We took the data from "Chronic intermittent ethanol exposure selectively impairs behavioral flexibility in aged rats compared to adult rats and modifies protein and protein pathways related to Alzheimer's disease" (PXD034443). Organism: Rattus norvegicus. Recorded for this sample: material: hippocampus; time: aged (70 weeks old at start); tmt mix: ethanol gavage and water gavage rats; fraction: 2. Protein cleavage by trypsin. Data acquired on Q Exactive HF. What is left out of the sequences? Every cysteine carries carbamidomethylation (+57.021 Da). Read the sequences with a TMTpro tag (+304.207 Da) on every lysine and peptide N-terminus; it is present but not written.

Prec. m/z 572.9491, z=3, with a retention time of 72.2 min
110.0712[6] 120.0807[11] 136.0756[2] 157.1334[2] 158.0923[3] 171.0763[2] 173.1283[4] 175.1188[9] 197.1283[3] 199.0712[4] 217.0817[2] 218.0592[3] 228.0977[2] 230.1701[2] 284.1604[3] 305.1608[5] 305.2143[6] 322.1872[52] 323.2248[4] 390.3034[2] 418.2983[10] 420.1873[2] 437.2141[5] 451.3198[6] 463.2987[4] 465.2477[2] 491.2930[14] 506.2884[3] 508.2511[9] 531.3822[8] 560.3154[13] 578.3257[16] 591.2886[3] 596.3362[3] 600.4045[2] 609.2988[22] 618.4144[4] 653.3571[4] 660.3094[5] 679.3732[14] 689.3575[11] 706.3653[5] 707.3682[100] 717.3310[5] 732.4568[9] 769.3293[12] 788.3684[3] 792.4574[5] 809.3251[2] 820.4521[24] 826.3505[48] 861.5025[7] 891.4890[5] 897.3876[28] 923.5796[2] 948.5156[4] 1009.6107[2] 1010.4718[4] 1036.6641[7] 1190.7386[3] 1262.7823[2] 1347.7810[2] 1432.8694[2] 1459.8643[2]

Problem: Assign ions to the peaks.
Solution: 120.0807 is F immonium | 158.0923 is y1-17 | 175.1188 is y1 | 199.0712 is internal-SE-18 | 217.0817 is internal-SE | 218.0592 is internal-GC | 305.1608 is y2-17 | 305.2143 is whole tag | 322.1872 is y2 | 420.1873 is y3-17 | 437.2141 is y3 | 463.2987 is a1 | 491.2930 is b1 | 508.2511 is y4 | 560.3154 is b2-18 | 578.3257 is b2 | 591.2886 is y5-18 | 609.2988 is y5 | 679.3732 is a3 | 689.3575 is b3-18 | 707.3682 is b3 | 769.3293 is y6 | 792.4574 is a4 | 809.3251 is y7-17 | 820.4521 is b4 | 826.3505 is y7 | 891.4890 is b5 | 897.3876 is y8 | 948.5156 is b6 | 1010.4718 is y9

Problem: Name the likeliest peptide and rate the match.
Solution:
  WSELAGCTADFR, 0.99

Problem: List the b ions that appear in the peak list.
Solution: b1, b2, b3, b4, b5 and b6.

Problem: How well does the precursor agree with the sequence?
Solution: The error is -0.4 ppm relative to the theoretical m/z of 572.9493.

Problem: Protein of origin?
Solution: Lman2 protein (Lman2, B0BNG3), residues 198 to 209.

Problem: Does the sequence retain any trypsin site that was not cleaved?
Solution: No.